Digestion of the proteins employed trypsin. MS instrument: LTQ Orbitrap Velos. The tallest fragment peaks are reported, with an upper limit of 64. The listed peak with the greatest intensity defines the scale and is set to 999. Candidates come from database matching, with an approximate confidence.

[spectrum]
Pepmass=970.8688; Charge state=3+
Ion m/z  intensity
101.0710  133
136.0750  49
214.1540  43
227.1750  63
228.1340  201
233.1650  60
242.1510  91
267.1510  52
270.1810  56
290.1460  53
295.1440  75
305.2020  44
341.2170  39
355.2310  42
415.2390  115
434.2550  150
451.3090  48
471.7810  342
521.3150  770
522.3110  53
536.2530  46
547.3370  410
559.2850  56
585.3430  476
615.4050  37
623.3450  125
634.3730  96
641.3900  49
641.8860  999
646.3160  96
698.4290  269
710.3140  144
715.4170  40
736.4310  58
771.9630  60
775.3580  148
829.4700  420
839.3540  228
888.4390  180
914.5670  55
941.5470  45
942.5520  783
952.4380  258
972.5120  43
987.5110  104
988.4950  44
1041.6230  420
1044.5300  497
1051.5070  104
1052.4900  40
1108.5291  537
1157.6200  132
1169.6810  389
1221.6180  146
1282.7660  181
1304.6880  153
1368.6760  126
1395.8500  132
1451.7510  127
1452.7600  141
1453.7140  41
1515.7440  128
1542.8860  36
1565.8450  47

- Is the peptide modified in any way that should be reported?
  The answer is yes: an iTRAQ 8-plex tag on the N-terminus and oxidation on M22.

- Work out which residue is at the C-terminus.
  D, aspartate.

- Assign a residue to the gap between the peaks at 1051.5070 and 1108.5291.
  The observed gap, 57.0221, agrees with the residue mass of glycine (G), 57.0215.

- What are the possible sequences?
  (+304.21)-EIPAGGLVQLLFFIGVLESSVM(+15.99)RD (0.99)

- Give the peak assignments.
  101.07 (imm Q), 214.15 (internal-QL-CO), 227.18 (internal-LL), 228.13 (internal-VQ), 242.15 (internal-QL), 267.15 (internal-FF-CO), 270.18 (internal-GLV), 290.15 (y2), 295.14 (internal-FF), 341.22 (internal-LVQ), 355.23 (internal-QLL), 434.26 (b1), 521.32 (internal-LLFF), 536.25 (y4), 547.34 (b2), 559.29 (y5-CH4SO), 646.32 (y6-CH4SO), 710.31 (y6), 775.36 (y7-CH4SO), 829.47 (b6), 839.35 (y7), 888.44 (y8-CH4SO), 942.55 (b7), 952.44 (y8), 987.51 (y9-CH4SO), 1041.62 (b8), 1044.53 (y10-CH4SO), 1051.51 (y9), 1108.53 (y10), 1157.62 (y11-CH4SO), 1169.68 (b9), 1221.62 (y11), 1282.77 (b10), 1304.69 (y12-CH4SO), 1368.68 (y12), 1395.85 (b11), 1451.75 (y13-CH4SO), 1452.76 (y13-CH4SO M+1), 1515.74 (y13)